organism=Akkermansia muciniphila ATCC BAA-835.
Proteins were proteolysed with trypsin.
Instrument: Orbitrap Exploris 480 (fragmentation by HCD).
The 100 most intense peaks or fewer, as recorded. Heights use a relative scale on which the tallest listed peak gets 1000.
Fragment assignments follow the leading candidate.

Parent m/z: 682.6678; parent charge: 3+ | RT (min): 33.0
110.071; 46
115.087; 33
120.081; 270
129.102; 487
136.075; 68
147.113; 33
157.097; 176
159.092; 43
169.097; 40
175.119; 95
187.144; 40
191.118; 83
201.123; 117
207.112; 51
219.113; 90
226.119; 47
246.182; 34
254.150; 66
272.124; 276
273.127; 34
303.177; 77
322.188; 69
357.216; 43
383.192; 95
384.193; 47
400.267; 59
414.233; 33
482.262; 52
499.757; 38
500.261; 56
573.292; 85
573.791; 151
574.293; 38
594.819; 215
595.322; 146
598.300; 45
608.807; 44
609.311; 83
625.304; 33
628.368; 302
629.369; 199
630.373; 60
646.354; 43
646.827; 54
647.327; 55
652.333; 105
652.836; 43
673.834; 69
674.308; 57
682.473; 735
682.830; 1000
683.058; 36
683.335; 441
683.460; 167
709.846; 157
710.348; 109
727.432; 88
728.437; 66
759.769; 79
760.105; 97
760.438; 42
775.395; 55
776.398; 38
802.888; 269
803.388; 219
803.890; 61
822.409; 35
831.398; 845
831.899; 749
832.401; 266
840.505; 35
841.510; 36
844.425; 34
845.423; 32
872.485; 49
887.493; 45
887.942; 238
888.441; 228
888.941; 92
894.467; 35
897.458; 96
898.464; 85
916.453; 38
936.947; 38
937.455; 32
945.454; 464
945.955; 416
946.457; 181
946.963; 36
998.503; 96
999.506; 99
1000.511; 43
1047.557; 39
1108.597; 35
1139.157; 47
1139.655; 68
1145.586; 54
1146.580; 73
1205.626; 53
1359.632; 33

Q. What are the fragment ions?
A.
| m/z | ion |
|---|---|
| 175.119 | y(1) +R |
| 303.177 | y(2) +Q |
| 646.354 | y(5) +TLE |
| 775.395 | y(6) +E |
| 594.819 | y(10)^2+ |
| 652.333 | y(11)^2+ +D |
| 709.846 | y(12)^2+ +D |
| 802.888 | y(13)^2+ +W |
| 831.398 | y(14)^2+ +G |
| 887.942 | y(15)^2+ +L |
| 945.454 | y(16)^2+ +D |
| 157.097 | b(2) +GV |
| 272.124 | b(3) +D |
| 936.947 | y(16)-NH3^2+ |
| 129.102 | a(2) |
| 159.092 | immonium W |
| 273.127 | b(3) M+1 |
| 595.322 | y(10)^2+ M+1 |
| 652.836 | y(11)^2+ M+1 |
| 710.348 | y(12)^2+ M+1 |
| 776.398 | y(6) M+1 |
| 803.388 | y(13)^2+ M+1 |
| 803.890 | y(13)^2+ M+2 |
| 831.899 | y(14)^2+ M+1 |
| 832.401 | y(14)^2+ M+2 |
| 888.441 | y(15)^2+ M+1 |
| 888.941 | y(15)^2+ M+2 |
| 937.455 | y(16)-NH3^2+ M+1 |
| 945.955 | y(16)^2+ M+1 |
| 946.457 | y(16)^2+ M+2 |
| 946.963 | y(16)^2+ M+3 |

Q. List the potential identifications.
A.
#1 GVDLGWDDSRGLETLEQR - 0.99

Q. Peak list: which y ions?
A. y1, y2, y5, y6, y10, y11, y12, y13, y14, y15 and y16.

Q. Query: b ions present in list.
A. b2 and b3.

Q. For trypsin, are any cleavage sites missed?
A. Missed sites: 1, after R10.